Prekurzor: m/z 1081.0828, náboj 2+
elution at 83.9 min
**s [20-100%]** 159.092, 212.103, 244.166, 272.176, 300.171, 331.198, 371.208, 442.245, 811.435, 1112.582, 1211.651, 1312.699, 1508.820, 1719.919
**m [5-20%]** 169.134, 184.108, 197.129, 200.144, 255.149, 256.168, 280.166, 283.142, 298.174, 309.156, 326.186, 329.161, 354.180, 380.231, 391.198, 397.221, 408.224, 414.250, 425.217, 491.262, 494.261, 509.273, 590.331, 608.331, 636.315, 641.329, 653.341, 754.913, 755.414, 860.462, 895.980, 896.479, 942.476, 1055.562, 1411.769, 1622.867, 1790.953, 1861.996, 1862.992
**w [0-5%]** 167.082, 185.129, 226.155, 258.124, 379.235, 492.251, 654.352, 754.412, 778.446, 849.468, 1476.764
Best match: WLAAPNPVTVGLMGLFYSPK
ID confidence: very strong
PTMs: none
Calculated monoisotopic mass: 2160.1442 Da
Intensity explained: 90%
Cleavages seen: 17 of 19
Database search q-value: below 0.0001
Taxon: Photorhabdus laumondii
Measured neutral mass: 2160.151 Da
Matched peaks: Imm-W (159.092), int. PV-CO (169.134), int. PN-CO (184.108), int. LA (185.129), int. PV (197.129), int. PN (212.103), y2-H2O+ (226.155), y2+ (244.166), int. LAA (256.168), a2+ (272.176), int. PVT-H2O (280.166), int. APN (283.142), int. PVT (298.174), b2+ (300.171), int. PNP (309.156), y3+ (331.198), int. AAPN (354.180), b3+ (371.208), int. PNPV (408.224), a4+ (414.250), b4+ (442.245), y4+ (494.261), int. PNPVT (509.273), b6-NH3+ (636.315), y5+ (641.329), b6+ (653.341), b6+ M+1 (654.352), y6+ (754.412), y14++ (754.913), y14++ M+1 (755.414), y7+ (811.435), b8+ (849.468), y16++ (860.462), y17++ (895.980), y17++ M+1 (896.479), y8+ (942.476), y9+ (1055.562), y10+ (1112.582), y11+ (1211.651), y12+ (1312.699), y13+ (1411.769), y14+ (1508.820), y15+ (1622.867), y16+ (1719.919), y17+ (1790.953), y18+ (1861.996), y18+ M+1 (1862.992)

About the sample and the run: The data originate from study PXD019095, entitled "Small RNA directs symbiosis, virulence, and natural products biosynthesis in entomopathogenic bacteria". This one is from Photorhabdus laumondii. Enzyme: trypsin. Instrument of acquisition: Q Exactive.